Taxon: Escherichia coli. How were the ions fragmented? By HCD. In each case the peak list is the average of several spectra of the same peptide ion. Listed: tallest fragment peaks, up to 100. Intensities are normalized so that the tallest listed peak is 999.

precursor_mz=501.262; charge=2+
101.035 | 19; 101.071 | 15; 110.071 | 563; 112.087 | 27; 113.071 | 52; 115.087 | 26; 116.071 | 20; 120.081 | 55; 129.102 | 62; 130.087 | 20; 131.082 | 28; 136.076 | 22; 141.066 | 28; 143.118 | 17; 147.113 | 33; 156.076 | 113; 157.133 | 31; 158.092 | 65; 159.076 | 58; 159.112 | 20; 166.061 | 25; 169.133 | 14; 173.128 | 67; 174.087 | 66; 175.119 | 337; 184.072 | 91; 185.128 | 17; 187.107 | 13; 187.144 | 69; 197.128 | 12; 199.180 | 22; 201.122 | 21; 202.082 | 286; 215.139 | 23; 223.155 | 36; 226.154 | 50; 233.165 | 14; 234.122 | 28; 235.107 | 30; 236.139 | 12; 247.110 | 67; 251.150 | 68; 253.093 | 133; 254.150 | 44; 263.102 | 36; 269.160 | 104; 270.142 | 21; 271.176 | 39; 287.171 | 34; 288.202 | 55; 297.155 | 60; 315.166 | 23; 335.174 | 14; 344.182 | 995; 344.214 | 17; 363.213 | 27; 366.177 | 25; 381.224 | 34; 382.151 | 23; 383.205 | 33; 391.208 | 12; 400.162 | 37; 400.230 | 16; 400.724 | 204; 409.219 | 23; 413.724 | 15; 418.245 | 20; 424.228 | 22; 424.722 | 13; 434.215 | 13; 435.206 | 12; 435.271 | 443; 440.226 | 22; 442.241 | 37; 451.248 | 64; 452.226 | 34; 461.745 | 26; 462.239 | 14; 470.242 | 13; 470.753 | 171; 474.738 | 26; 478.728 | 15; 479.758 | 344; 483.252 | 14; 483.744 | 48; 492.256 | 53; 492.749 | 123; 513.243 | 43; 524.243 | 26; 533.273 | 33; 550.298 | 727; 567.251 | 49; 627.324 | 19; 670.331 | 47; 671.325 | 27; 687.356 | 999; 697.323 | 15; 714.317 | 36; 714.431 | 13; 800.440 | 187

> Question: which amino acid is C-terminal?
R, arginine.

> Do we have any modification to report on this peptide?
Yes, namely carbamylation on the N-terminus.

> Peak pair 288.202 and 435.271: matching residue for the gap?
The spacing comes out at 147.069. That corresponds to phenylalanine (F), residue mass 147.068.

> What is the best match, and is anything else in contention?
(carb)-GTLHDFLR - 0.99

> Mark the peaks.
101.035,b1
110.071,Imm-H
112.087,Imm-R-NH3
120.081,Imm-F
158.092,y1-NH3
174.087,a2
175.119,y1
184.072,b2-H2O
187.144,TL-CO internal
197.128,TL-H2O internal
202.082,b2
215.139,TL internal
223.155,LH-CO internal
235.107,DF-CO internal
251.150,LH internal
253.093,HD internal
263.102,DF internal
271.176,y2-NH3
287.171,a3
288.202,y2
297.155,b3-H2O
315.166,b3
335.174,y5-H2O++
344.182,y5++
366.177,LHD internal
400.162,HDF internal
400.724,y6++
418.245,y3-NH3
424.228,a4
434.215,b4-H2O
435.271,y3
442.241,y7-H2O++
451.248,y7++
452.226,b4
492.256,precursor-H2O++
492.749,precursor-NH3++
513.243,LHDF internal
533.273,y4-NH3
550.298,y4
567.251,b5
670.331,y5-NH3
671.325,y5-NH3 iso1
687.356,y5
714.317,b6
800.440,y6

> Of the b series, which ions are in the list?
b1, b2, b3, b4, b5 and b6.

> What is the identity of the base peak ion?
The identity of the m/z 687.356 peak is y5: the last 5 residues (HDFLR), charge 1+.